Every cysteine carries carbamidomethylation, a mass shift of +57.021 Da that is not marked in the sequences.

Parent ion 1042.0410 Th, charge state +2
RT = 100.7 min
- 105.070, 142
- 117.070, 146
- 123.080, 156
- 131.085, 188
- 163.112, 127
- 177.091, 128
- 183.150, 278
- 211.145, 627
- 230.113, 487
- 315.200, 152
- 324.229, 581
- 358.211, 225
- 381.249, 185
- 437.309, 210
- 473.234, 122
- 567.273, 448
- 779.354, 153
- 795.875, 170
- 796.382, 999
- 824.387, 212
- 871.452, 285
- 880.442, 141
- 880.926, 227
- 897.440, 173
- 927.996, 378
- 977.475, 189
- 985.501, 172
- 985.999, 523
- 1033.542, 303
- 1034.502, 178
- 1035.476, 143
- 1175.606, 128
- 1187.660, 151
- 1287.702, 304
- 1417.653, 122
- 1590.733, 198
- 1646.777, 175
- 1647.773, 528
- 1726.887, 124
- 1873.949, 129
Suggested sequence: IPLLGPTLEDHTPPEDKPN, firm, 99%
PTMs: none
Precursor error: +2.0 ppm
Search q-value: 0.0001
Order not fixed by the main ion series: G5-D10, P13-E15, P18-N19
Fragment assignments: 796.382 is y_7, 211.145 is b_2, 324.229 is b_3, 230.113 is y_2, 1287.702 is b_12, 1033.542 is p-NH3++, 183.150 is a_2, 358.211 is y_3, 437.309 is b_4, 381.249 is int. PLLG, 1034.502 is y_9, 1646.777 is y_15, 897.440 is y_8, 985.501 is y_18++, 779.354 is y_7-NH3, 880.442 is y_16++, 473.234 is y_4

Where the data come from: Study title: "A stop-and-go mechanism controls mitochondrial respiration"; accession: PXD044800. The sample comes from Saccharomyces cerevisiae. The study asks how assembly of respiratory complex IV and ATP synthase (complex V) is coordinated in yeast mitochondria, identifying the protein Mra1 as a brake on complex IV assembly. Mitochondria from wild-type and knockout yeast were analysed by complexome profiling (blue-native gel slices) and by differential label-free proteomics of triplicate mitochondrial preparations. Sample details: material: mitochondria. Proteolysis: trypsin. MS instrument: Orbitrap Exploris 480.